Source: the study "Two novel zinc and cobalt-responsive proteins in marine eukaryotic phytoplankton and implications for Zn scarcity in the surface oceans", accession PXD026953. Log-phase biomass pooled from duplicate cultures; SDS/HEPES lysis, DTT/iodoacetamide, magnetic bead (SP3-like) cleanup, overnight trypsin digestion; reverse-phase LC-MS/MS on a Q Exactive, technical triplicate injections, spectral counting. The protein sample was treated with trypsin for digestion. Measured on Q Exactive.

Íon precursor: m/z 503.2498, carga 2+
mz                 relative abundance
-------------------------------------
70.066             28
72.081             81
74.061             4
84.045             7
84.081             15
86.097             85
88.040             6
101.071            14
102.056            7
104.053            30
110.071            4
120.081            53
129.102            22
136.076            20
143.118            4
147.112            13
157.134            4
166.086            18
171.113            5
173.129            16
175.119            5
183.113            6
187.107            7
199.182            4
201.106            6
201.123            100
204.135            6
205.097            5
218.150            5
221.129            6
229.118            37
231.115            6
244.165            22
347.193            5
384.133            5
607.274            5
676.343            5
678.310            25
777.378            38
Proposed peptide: DIVAEMEAK (0.99)
PTMs: none
Chemical formula: C42H72N10O16S
Precursor error: +0.2 ppm
Bond coverage: 6 of 8
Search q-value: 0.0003
Protein: Pyrophosphate--fructose 6-phosphate 1-phosphotransferase (PFK2, B8BZ41)
Location: 280-288
Precursor neutral mass: 1004.485 Da
Annotation:
- imm(V), 72.081
- imm(E-H2O), 84.045
- imm(K-NH3), 84.081
- imm(L/I), 86.097
- a1, 88.040
- imm(E), 102.056
- imm(M), 104.053
- y1-H2O, 129.102
- int. VA-CO, 143.118
- y1, 147.112
- int. VA, 171.113
- a2, 201.123
- y2, 218.150
- b2, 229.118
- y3, 347.193
- y5, 607.274
- y6, 678.310
- y7, 777.378